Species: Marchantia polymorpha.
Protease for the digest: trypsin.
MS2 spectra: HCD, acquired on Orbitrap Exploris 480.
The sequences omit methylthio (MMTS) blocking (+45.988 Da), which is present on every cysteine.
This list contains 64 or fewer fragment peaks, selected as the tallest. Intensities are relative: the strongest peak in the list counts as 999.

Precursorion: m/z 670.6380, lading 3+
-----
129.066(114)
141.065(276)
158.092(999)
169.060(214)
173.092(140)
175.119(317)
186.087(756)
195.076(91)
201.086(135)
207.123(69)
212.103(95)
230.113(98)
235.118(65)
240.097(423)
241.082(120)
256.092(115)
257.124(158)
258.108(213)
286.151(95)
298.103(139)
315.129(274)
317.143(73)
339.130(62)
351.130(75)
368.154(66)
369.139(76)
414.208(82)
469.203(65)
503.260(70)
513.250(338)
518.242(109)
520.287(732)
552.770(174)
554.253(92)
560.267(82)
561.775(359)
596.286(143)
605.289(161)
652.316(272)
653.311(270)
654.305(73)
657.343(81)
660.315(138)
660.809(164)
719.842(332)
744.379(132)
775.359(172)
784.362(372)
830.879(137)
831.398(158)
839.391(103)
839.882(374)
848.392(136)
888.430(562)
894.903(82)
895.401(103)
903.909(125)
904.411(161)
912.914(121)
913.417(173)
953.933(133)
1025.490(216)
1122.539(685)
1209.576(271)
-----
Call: NAEQETQSPHGSSHPFTR, confident
Formula: C83H124N28O31 | Intensity explained: 78% | Bonds covered: 12 of 17
Identified fragments: {"158.092": "a2", "169.060": "b2-NH3", "173.092": "int. AE-CO", "175.119": "y1", "186.087": "b2", "201.086": "int. AE", "207.123": "int. PH-CO", "212.103": "int. TQ-H2O", "230.113": "int. TQ", "235.118": "int. PH", "240.097": "int. EQ-H2O", "258.108": "int. EQ", "298.103": "b3-NH3", "315.129": "b3", "317.143": "int. TQS", "503.260": "y4-NH3", "513.250": "y9 2+", "520.287": "y4", "552.770": "y10-H2O 2+", "561.775": "y10 2+", "596.286": "y11-H2O 2+", "605.289": "y11 2+", "657.343": "y5", "660.315": "y12-H2O 2+", "660.809": "y12-NH3 2+", "719.842": "y13 2+", "744.379": "y6", "775.359": "y14-H2O 2+", "784.362": "y14 2+", "839.391": "y15-H2O 2+", "839.882": "y15-NH3 2+", "848.392": "y15 2+", "888.430": "y8", "903.909": "y16-H2O 2+", "904.411": "y16-NH3 2+", "912.914": "y16 2+", "913.417": "y16 2+ iso1", "1025.490": "y9", "1122.539": "y10", "1209.576": "y11"}